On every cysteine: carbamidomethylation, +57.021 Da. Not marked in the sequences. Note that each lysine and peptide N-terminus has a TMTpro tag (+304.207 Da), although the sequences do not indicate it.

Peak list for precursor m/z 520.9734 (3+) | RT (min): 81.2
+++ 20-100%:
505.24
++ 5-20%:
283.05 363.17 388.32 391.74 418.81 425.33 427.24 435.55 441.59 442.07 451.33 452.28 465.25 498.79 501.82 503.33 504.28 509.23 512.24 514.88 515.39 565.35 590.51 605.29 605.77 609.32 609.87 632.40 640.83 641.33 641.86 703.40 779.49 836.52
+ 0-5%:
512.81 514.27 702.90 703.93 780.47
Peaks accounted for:
m/z 451.33: y1
m/z 565.35: y2
m/z 391.74: y4²⁺
m/z 465.25: y5²⁺
m/z 632.40: b3
m/z 779.49: b4
m/z 836.52: b5
m/z 418.81: b5²⁺
m/z 498.79: b6²⁺
m/z 503.33: a2
m/z 452.28: y1 M+1
m/z 780.47: b4 M+1
Sequence: LLTFGCNK (secure)
Modified residues: only the fixed ones | Chemical formula: C58[13C]14H119N13[15N]4O18S | Theoretical neutral mass: 1559.8991 Da | Share of listed intensity explained: 25% | Protein: Serine/threonine-protein kinase Nek9 (NEK9, Q8TD19) | Protein positions: 618-625 | Organism: Homo sapiens | Neutral mass: 1559.898 Da

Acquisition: Taxonomy: Homo sapiens. Digested with trypsin. Ion dissociation was performed by CID. The fragment scans are low resolution (about ±0.5 m/z).